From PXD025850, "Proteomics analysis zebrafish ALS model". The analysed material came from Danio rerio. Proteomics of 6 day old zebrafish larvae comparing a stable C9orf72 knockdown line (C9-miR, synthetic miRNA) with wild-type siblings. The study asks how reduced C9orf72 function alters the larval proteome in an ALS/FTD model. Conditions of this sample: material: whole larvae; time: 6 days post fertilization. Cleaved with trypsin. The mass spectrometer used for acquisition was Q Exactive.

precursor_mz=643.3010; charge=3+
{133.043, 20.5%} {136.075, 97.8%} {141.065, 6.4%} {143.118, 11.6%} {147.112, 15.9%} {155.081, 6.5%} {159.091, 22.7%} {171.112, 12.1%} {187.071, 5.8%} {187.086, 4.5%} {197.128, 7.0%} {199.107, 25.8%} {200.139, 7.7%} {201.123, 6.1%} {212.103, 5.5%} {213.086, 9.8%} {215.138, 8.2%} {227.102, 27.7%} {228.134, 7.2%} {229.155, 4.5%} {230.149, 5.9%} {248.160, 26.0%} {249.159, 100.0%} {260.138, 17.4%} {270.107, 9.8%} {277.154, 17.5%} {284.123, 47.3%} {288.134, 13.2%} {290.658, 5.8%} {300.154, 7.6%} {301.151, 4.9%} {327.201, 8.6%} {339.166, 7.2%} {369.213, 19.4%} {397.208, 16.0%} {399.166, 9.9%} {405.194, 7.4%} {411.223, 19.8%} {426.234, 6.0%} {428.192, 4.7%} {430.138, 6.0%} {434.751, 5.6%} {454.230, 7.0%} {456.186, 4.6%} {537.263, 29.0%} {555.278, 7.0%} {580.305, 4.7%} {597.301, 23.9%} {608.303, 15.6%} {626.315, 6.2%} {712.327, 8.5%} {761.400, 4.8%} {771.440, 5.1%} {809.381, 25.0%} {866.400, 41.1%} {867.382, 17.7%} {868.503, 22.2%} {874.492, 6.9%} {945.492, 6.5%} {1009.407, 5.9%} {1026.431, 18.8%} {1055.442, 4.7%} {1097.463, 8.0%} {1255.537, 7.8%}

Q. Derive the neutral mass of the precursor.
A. 1926.881 Da, obtained as 3 × (m/z − 1.00728).

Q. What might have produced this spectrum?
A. YIPEGLGTAC[Carbamidomethyl]GPDWYTK
Estimated confidence: 99%

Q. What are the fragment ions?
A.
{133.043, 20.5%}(imm(C(cam))) {136.075, 97.8%}(imm(Y)) {141.065, 6.4%}(none) {143.118, 11.6%}(int. GL-CO) {147.112, 15.9%}(y1) {155.081, 6.5%}(int. GP) {159.091, 22.7%}(imm(W)) {171.112, 12.1%}(int. GL) {187.071, 5.8%}(int. EG) {187.086, 4.5%}(none) {197.128, 7.0%}(none) {199.107, 25.8%}(int. PE-CO) {200.139, 7.7%}(none) {201.123, 6.1%}(none) {212.103, 5.5%}(none) {213.086, 9.8%}(int. PD) {215.138, 8.2%}(none) {227.102, 27.7%}(int. PE) {228.134, 7.2%}(int. GLG) {229.155, 4.5%}(none) {230.149, 5.9%}(y2-H2O) {248.160, 26.0%}(y2) {249.159, 100.0%}(a2) {260.138, 17.4%}(none) {270.107, 9.8%}(int. GPD) {277.154, 17.5%}(b2) {284.123, 47.3%}(int. PEG) {288.134, 13.2%}(none) {290.658, 5.8%}(none) {300.154, 7.6%}(int. EGL) {301.151, 4.9%}(none) {327.201, 8.6%}(none) {339.166, 7.2%}(none) {369.213, 19.4%}(none) {397.208, 16.0%}(int. IPEG) {399.166, 9.9%}(int. PDW) {405.194, 7.4%}(y6²⁺) {411.223, 19.8%}(y3) {426.234, 6.0%}(none) {428.192, 4.7%}(none) {430.138, 6.0%}(int. C[Carbamidomethyl]GPD) {434.751, 5.6%}(none) {454.230, 7.0%}(int. PEGLG) {456.186, 4.6%}(int. GPDW) {537.263, 29.0%}(none) {555.278, 7.0%}(int. PEGLGT) {580.305, 4.7%}(none) {597.301, 23.9%}(y4) {608.303, 15.6%}(none) {626.315, 6.2%}(none) {712.327, 8.5%}(y5) {761.400, 4.8%}(none) {771.440, 5.1%}(none) {809.381, 25.0%}(y6) {866.400, 41.1%}(y7) {867.382, 17.7%}(none) {868.503, 22.2%}(none) {874.492, 6.9%}(none) {945.492, 6.5%}(none) {1009.407, 5.9%}(y8-NH3) {1026.431, 18.8%}(y8) {1055.442, 4.7%}(none) {1097.463, 8.0%}(y9) {1255.537, 7.8%}(y11)

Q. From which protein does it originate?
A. Opsin-1, short-wave-sensitive 1 (opn1sw1, Q9W6A9), residues 171 to 187.

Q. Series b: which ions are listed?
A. b2.

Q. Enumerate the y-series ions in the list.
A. y1, y2, y3, y4, y5, y6, y7, y8, y9 and y11.

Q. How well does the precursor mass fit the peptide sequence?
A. Since the calculated m/z is 643.3013, the error works out to -0.5 ppm.